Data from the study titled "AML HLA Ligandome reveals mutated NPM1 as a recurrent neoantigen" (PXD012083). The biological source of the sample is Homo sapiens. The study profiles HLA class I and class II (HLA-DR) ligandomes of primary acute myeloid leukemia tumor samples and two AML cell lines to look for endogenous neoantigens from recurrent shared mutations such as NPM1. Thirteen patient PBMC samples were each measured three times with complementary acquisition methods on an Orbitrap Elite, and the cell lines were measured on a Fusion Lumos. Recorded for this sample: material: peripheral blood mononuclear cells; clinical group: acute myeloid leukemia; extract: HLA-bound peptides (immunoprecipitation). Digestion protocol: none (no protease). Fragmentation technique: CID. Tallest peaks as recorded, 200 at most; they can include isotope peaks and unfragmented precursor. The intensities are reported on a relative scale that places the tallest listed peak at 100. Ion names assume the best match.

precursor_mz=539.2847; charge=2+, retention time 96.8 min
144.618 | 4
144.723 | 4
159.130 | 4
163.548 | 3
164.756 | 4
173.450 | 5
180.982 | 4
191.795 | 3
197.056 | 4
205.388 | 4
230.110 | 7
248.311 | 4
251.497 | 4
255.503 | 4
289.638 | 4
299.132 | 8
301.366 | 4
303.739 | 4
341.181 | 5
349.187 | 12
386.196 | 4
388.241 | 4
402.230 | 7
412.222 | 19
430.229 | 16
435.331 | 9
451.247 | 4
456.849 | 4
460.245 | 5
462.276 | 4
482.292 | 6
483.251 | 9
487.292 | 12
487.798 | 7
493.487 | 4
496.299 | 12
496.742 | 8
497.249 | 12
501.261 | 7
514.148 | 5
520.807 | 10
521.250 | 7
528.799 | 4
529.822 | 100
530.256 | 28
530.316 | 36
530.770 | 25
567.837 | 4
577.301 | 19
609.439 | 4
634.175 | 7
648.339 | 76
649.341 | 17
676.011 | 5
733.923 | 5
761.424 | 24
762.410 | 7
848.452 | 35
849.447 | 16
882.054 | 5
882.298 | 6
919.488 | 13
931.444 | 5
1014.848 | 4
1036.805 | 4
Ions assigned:
y3 +MAK: 349.19
y4 +I: 462.28
y5 +D: 577.30
y6 +A: 648.34
y7 +L: 761.42
y8 +S: 848.45
y9 +A: 919.49
y9²⁺: 460.25
b3 +TGA: 230.11
b5 +SL: 430.23
b6 +A: 501.26
b10: 931.44
y9-H2O²⁺: 451.25
b4-H2O: 299.13
b5-H2O: 412.22
b6-H2O: 483.25
precursor-NH3²⁺: 530.77
y6 M+1: 649.34
Hits:
1) TGASLADIMAK (99%)
Elemental formula: C45H80N12O16S | Calculated monoisotopic mass: 1076.5536 Da | Matched intensity: 42% | Bond coverage: 8 of 10 | Source protein: Large ribosomal subunit protein eL24 (RPL24, P83731) | Residues: 83-93 | Residues whose order the peaks leave open: T1-G2, M9-A10